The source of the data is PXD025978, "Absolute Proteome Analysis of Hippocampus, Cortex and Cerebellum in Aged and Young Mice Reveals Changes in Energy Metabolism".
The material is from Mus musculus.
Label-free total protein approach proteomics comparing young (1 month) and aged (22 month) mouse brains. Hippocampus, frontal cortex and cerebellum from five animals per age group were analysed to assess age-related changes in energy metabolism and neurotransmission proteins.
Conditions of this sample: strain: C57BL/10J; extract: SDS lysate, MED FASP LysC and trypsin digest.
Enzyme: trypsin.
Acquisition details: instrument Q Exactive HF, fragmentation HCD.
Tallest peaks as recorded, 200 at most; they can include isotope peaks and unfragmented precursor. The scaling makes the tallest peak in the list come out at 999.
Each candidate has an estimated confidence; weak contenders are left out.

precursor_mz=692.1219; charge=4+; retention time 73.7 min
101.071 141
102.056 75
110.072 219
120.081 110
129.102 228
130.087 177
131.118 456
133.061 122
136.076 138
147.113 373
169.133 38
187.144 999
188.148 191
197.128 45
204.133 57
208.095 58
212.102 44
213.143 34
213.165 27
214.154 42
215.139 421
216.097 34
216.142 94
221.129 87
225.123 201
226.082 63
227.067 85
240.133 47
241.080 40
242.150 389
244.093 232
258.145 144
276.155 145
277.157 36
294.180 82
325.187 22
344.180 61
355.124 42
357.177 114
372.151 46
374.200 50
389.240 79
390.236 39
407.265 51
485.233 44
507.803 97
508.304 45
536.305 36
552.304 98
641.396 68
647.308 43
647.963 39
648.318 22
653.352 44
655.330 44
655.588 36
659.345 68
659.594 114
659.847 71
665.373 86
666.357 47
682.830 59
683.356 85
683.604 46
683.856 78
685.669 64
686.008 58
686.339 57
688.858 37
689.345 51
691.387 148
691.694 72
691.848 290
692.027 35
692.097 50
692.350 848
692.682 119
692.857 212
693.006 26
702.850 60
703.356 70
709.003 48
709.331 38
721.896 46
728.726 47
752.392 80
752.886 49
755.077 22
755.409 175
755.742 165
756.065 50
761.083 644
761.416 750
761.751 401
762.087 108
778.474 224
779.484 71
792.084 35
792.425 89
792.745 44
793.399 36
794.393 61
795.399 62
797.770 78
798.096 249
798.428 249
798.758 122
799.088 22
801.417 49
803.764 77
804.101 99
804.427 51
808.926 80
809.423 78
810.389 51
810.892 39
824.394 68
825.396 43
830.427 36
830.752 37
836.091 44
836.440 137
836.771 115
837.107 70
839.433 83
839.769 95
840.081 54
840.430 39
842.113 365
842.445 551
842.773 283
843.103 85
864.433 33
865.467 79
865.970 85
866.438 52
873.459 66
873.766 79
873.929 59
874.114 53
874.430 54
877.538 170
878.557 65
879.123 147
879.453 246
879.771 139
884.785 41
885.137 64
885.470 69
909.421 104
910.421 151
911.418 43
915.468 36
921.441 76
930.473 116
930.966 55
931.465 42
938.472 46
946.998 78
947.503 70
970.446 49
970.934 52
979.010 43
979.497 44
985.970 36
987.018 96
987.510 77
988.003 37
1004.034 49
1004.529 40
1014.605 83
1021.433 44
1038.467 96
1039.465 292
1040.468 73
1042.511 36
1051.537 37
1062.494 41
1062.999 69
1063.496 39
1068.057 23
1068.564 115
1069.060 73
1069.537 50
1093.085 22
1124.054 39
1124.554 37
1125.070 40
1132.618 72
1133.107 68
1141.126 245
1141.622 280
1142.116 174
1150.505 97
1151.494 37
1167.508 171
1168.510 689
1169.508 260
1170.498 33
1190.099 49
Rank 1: LQDQPNIQRTEVNTNHVLIYIEK
Probability: 0.99
Mods: none
Elemental formula: C121H197N35O39
Precursor mass error: +2.8 ppm
Explained intensity: 34%
Backbone bonds with an ion: 12 of 22
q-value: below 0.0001
Species: Mus musculus
Order not shown by the fragments: L1-Q2, N6-E11, V12-N15
Peak identities:
m/z 101.071: Imm-Q
m/z 102.056: Imm-E
m/z 110.072: Imm-H
m/z 129.102: y1-H2O
m/z 130.087: y1-NH3
m/z 136.076: Imm-Y
m/z 147.113: y1
m/z 214.154: a2
m/z 225.123: b2-NH3
m/z 242.150: b2
m/z 258.145: y2-H2O
m/z 276.155: y2
m/z 277.157: y2 M+1
m/z 325.187: int PNI
m/z 357.177: b3
m/z 372.151: int QDQ
m/z 389.240: y3
m/z 390.236: int LIY
m/z 485.233: b4
m/z 507.803: y8 2+
m/z 508.304: y8 2+ M+1
m/z 552.304: y4
m/z 703.356: b12-NH3 2+
m/z 721.896: y12 2+
m/z 728.726: y18 3+
m/z 761.083: y19 3+
m/z 761.416: y19 3+ M+1
m/z 761.751: y19 3+ M+2
m/z 762.087: y19 3+ M+3
m/z 778.474: y6
m/z 779.484: y6 M+1
m/z 803.764: y20 3+
m/z 804.101: y20 3+ M+1
m/z 842.113: y21 3+
m/z 842.445: y21 3+ M+1
m/z 842.773: y21 3+ M+2
m/z 843.103: y21 3+ M+3
m/z 877.538: y7
m/z 1014.605: y8
m/z 1132.618: y19-NH3 2+
m/z 1141.126: y19 2+
m/z 1141.622: y19 2+ M+1
m/z 1142.116: y19 2+ M+2
Further peaks fit a co-eluting peptide: TLEEDEEELFK, 2+, precursor 691.32. Ions: b2 215.139, y2 294.180, b3 344.180, y3 407.265, y4 536.305, y6 794.393, y7 909.421, y8 1038.467, y9 1167.508